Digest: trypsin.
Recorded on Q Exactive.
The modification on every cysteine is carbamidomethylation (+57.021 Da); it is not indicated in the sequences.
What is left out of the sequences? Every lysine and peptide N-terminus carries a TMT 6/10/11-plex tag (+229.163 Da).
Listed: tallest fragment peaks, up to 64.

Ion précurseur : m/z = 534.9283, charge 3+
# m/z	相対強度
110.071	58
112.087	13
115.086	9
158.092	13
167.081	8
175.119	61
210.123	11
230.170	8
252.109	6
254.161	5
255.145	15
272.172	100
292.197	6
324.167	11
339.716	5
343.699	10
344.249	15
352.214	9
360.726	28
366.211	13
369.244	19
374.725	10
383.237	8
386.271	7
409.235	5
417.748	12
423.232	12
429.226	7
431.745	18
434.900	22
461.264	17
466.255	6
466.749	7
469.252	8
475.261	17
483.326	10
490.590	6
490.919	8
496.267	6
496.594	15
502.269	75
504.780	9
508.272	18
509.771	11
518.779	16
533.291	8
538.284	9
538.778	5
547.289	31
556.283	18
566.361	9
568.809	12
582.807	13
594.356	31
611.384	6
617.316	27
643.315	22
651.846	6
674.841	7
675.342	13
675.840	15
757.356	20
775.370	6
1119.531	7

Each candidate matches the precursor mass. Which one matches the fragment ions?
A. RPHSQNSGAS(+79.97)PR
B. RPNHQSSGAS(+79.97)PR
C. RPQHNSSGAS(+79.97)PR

C fits best. b and y ions matched in the spectrum: 8 for A, 9 for B and 11 for C.

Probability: 99%
Identified fragments:
110.071  imm(H)
112.087  imm(R-17)
158.092  y1-17
175.119  y1
230.170  whole tag
252.109  internal HN
254.161  y2-18
255.145  y2-17
272.172  y2
366.211  b4-17(2+)
374.725  b4(2+)
386.271  b1
423.232  b5-17(2+)
431.745  b5(2+)
466.255  b6-18(2+)
466.749  b6-17(2+)
469.252  y5-98
475.261  b6(2+)
483.326  b2
502.269  precursor-98(3+)
509.771  b7-18(2+)
518.779  b7(2+)
538.284  b8-18(2+)
538.778  b8-17(2+)
547.289  b8(2+)
556.283  y6-98
582.807  b9(2+)
594.356  b3-17
611.384  b3
617.316  b10-98(2+)
643.315  y7-98
757.356  y8-98
1119.531  y11-98